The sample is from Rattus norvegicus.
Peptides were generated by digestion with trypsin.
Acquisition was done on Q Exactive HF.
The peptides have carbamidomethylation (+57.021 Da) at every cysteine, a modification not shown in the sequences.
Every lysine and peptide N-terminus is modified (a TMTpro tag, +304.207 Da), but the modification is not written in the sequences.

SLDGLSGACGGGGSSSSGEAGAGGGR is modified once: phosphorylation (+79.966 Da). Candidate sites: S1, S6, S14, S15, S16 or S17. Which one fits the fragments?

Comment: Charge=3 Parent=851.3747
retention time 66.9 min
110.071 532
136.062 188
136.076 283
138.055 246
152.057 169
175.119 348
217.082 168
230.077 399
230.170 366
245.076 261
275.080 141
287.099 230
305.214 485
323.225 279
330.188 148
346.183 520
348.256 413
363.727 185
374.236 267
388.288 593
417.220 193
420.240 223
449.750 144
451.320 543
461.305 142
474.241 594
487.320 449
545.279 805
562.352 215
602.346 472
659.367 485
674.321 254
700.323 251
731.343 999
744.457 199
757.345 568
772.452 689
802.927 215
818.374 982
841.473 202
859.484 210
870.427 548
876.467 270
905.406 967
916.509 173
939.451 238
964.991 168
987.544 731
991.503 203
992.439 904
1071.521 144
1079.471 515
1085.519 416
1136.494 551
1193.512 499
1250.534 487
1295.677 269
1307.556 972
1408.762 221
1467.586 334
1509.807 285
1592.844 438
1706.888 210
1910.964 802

S1 is the site: S[+79.9663]LDGLSGACGGGGSSSSGEAGAGGGR. The ions b3 at 700.323, b4 at 757.345 and b5 at 870.427 fit S1 and not S6. Take b4 at 757.345, y14 at 1136.494 and y17 at 1307.556: this evidence fits S1 and not S14. S1, not S15, is consistent with b4 at 757.345, y12 at 992.439 and y17 at 1307.556.

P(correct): 99%
Ions assigned: [(175.119, "y1"), (275.080, "internal-CGG"), (305.214, "cleaved tag"), (346.183, "y4"), (417.220, "y5"), (474.241, "y6"), (487.320, "b2-H3PO4"), (545.279, "y7"), (602.346, "b3-H3PO4"), (659.367, "b4-H3PO4"), (674.321, "y8"), (700.323, "b3"), (731.343, "y9"), (757.345, "b4"), (772.452, "b5-H3PO4"), (818.374, "y10"), (859.484, "b6-H3PO4"), (870.427, "b5"), (905.406, "y11"), (916.509, "b7-H3PO4"), (939.451, "b6-H2O"), (987.544, "b8-H3PO4"), (992.439, "y12"), (1079.471, "y13"), (1085.519, "b8"), (1136.494, "y14"), (1193.512, "y15"), (1250.534, "y16"), (1307.556, "y17"), (1467.586, "y18")]